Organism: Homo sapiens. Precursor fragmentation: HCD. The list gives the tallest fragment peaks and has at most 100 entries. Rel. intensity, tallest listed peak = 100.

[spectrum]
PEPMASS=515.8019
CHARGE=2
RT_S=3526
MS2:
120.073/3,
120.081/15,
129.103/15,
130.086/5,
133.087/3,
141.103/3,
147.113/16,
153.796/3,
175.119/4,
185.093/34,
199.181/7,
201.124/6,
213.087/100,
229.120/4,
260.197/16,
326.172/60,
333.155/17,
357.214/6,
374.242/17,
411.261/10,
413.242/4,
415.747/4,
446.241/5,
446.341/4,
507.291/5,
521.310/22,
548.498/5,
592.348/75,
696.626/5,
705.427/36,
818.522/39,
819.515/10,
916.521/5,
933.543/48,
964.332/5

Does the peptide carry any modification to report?
Nope.

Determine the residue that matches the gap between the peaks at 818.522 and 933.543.
Gap 115.021: aspartate (D), residue mass 115.027.

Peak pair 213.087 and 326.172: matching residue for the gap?
The gap comes to 113.085. The residue that fits is leucine or isoleucine (L/I), residue mass 113.084.

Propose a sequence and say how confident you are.
PDLIAFNLK, firm, 99%

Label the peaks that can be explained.
y1 at 147.113 | y2 at 260.197 | y3 at 374.242 | y4 at 521.310 | y5 at 592.348 | y6 at 705.427 | y7 at 818.522 | y8 at 933.543 | b2 at 213.087 | b3 at 326.172 | y1-H2O at 129.103 | y1-NH3 at 130.086 | y3-NH3 at 357.214 | y8-NH3 at 916.521 | a2 at 185.093 | precursor-NH3(2+) at 507.291 | int. DL-CO at 201.124 | int. DL at 229.120 | int. AFN at 333.155 | int. DLIA at 413.242 | int. IAFN at 446.241 | immonium F at 120.081

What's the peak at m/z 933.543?
At m/z 933.543: y8, corresponding to the last 8 residues (DLIAFNLK), charge 1+.

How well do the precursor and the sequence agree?
Theoretical m/z = 515.8002, thus error = +3.3 ppm.

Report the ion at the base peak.
m/z 213.087 is b2: the first 2 residues (PD), charge 1+.

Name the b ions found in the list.
b2 and b3.